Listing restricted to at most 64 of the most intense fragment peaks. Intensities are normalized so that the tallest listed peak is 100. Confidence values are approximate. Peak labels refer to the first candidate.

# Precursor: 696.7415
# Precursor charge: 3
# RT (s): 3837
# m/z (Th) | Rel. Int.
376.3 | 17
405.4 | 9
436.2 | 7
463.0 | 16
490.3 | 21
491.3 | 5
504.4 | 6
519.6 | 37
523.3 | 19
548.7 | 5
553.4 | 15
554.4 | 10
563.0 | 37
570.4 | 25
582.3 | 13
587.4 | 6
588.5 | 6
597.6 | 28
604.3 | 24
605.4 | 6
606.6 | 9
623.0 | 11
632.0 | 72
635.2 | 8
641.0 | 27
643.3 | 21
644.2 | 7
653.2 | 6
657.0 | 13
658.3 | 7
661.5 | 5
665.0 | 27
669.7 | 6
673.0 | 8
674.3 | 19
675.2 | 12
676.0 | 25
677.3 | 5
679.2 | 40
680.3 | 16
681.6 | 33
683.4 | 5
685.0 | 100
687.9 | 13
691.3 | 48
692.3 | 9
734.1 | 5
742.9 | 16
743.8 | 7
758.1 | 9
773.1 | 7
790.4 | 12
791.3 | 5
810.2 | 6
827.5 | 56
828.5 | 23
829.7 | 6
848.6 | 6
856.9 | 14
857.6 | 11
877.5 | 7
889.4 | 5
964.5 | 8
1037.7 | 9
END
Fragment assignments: 376.3 y1, 463.0 b6^2, 490.3 y2, 491.3 y2 13C, 519.6 b7^2, 563.0 b8^2, 570.4 b3, 587.4 y3-NH3, 597.6 b9-H2O^2, 604.3 y3, 605.4 y3 13C, 606.6 b9^2, 641.0 b10-H2O^2, 674.3 y4-NH3, 691.3 y4, 692.3 y4 13C, 742.9 b12^2, 790.4 y5, 791.3 y5 13C, 827.5 b5, 828.5 b5 13C, 856.9 b14^2, 877.5 y6, 964.5 y7, 1037.7 b7
Peptide matches:
- [+229.1629]-QLVSK[+42.0106]PLSSSVSNNK[+229.1629], probability 0.99
Mods: a TMT 6/10/11-plex tag on the N-terminus, acetylation on K5 and a TMT 6/10/11-plex tag on K15
Precursor error: +1.7 ppm
Share of listed intensity explained: 45%
Backbone bonds with an ion: 11 of 14
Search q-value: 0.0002
From protein: YTH domain-containing protein 1 (YTHDC1, Q96MU7)
Position in protein: 68-82
Protein's organism: Homo sapiens
Neutral mass: 2087.203 Da
Order not shown by the fragments: Q1-V3, S4-K5

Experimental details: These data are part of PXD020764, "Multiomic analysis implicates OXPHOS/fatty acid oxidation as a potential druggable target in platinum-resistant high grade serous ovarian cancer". The biological material was derived from Homo sapiens. Cell lysates digested, acetyl-lysine peptides enriched with an antibody, TMT-10plex labelled with a pooled bridge channel, analysed by LC-MS/MS on an Orbitrap Fusion. The sample: material: cells; health: high grade serous ovarian cancer; extract: acetyl-lysine peptide enrichment (acetylome); multiplexed conditions: cell line pairs (platinum-sensitive and resistant), carboplatin 8 h, 24 h or vehicle, plus bridge channel. Proteins were subjected to digestion with trypsin. The fragmentation method was CID, and the measurements were made on Orbitrap Fusion. Fragment masses are of low resolution, good to about 0.5 m/z.